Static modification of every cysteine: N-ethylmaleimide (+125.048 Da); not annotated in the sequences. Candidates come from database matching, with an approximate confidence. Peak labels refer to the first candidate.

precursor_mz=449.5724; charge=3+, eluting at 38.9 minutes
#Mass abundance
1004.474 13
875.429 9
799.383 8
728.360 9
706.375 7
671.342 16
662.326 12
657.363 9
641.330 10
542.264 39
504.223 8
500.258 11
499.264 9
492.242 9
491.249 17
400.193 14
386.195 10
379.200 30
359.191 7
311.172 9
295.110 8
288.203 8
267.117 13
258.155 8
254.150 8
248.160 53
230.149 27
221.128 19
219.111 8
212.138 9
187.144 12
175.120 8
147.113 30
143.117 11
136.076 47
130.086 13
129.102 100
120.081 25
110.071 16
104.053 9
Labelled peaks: 104.053: M immonium, 120.081: F immonium, 129.102: y1-H2O+, 130.086: y1-NH3+, 136.076: Y immonium, 147.113: y1+, 187.144: a2+, 230.149: y2-H2O+, 248.160: y2+, 267.117: internal-YM-CO, 295.110: internal-YM, 359.191: internal-TKE, 379.200: y3+, 492.242: internal-KEFS, 542.264: y4+, 641.330: y5+, 706.375: b6+, 728.360: y6+, 875.429: y7+, 1004.474: y8+
Suggested sequence: LTKEFSVYMTK, 99%
PTMs: none
Formula: C62H99N13O18S
Matched intensity: 68%
Cleavages seen: 8 of 10
Measured neutral mass: 1345.695 Da

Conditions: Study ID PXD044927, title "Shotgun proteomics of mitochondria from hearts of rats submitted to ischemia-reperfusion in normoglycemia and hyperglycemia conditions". Source organism: Rattus norvegicus. Recorded for this sample: material: cardiac mitochondria; treatment: ex vivo ischemia-reperfusion; medium: hyperglycemic Krebs-Henseleit buffer. The protease here was trypsin. For these measurements the instrument was Q Exactive HF.